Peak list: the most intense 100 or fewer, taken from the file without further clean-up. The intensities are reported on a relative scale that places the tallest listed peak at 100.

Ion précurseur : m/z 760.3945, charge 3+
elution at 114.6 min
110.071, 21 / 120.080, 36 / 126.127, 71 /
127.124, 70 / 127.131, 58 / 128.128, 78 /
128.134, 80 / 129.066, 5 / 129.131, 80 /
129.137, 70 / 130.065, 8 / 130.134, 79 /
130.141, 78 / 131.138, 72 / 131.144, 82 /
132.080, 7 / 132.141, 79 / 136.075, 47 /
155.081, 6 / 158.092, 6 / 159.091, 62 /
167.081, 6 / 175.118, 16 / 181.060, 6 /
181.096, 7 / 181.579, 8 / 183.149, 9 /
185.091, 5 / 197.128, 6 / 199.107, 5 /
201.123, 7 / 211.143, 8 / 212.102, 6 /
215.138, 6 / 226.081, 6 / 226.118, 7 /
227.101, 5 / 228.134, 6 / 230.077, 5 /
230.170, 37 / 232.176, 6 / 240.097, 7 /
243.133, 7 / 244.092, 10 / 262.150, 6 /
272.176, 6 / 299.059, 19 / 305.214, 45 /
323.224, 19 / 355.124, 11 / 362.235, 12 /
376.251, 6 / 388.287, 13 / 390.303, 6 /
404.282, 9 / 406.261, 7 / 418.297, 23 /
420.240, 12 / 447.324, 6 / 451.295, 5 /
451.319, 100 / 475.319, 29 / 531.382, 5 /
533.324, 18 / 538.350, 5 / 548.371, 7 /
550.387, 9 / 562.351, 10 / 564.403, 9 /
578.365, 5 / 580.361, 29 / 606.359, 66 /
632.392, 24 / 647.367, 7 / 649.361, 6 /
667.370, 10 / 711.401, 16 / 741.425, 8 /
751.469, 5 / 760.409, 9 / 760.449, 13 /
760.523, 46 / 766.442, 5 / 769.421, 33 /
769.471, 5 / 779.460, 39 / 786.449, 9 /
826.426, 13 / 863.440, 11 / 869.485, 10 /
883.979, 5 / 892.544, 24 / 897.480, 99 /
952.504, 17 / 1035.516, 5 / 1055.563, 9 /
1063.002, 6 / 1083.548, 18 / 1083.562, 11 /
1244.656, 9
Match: [TMTpro]-GLMYQWIEQDMEK[TMTpro]
P(correct): 99%
PTMs: a TMTpro tag on the N-terminus and a TMTpro tag on K13 | Molecular formula: C90[13C]14H161N19[15N]4O29S2 | Neutral mass: 2278.162 Da | Stretches of unproven order: I7-Q9
Marked peaks: 451.32: y_1 | 580.36: y_2 | 711.40: y_3 | 826.43: y_4 | 362.24: b_1 | 475.32: b_2 | 606.36: b_3 | 769.42: b_4 | 897.48: b_5 | 1083.56: b_6 | 562.35: y_2-18 | 447.32: a_2 | 578.37: a_3 | 741.43: a_4 | 869.49: a_5 | 1055.56: a_6 | 215.14: int IE-28 | 243.13: int IE | 244.09: int QD | 136.08: immonium Y | 159.09: immonium W | 305.21: whole tag | 126.13: tag reporter | 127.12: tag reporter | 127.13: tag reporter | 128.13: tag reporter | 128.13: tag reporter | 129.13: tag reporter | 129.14: tag reporter | 130.13: tag reporter | 130.14: tag reporter | 131.14: tag reporter | 131.14: tag reporter | 132.14: tag reporter

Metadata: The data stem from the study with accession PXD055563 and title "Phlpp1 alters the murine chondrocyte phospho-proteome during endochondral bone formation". organism=Mus musculus. Proteins were proteolysed with trypsin. Spectra were acquired on Orbitrap Fusion Lumos.